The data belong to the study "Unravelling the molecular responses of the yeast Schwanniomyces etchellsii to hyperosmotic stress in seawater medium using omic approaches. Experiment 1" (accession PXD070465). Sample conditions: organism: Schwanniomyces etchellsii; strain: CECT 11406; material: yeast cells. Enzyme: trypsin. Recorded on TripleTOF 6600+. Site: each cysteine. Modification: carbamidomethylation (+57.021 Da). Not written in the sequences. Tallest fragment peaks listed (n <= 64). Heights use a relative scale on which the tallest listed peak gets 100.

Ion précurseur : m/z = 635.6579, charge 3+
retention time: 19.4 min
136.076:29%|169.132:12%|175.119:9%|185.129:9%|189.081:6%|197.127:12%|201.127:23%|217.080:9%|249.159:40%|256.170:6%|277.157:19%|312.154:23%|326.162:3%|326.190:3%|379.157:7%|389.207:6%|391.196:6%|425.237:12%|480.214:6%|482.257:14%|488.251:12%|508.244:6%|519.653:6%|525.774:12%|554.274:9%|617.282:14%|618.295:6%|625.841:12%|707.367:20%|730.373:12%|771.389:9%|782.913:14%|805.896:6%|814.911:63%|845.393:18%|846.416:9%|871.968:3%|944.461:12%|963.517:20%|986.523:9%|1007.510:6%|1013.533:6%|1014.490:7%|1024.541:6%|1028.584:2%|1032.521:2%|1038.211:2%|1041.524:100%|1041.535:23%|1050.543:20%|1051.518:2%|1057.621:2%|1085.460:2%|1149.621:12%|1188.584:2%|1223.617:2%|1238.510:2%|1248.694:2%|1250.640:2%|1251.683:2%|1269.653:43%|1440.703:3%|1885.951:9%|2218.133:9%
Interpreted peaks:
391.196,y3
963.517,y8
482.257,y8++
1050.543,y9
525.774,y9++
1149.621,y10
1250.640,y11
625.841,y11++
707.367,y12++
771.389,y13++
814.911,y14++
277.157,b2
1032.521,y9-H2O
782.913,y14-CH4SO++
805.896,y14-H2O++
249.159,a2
480.214,internal SQYT
136.076,imm. Y
Rank 1: YISQYTVSPFATRPM(ox)K
Probability: 0.99
Lower-ranked matches: nothing close
Mods: oxidation on M15
Calculated mass: 1903.9502 Da
Intensity explained: 39%
Bonds covered: 8 of 15
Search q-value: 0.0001
Measured neutral mass: 1903.952 Da
Residues whose order the peaks leave open: Y1-I2, P9-R13, P14-K16
Probable co-eluting peptide: DIPVDIEPTDR [z=2] - y1 175.119, b4 425.237, y4 488.251, y6 730.373, y9 1041.524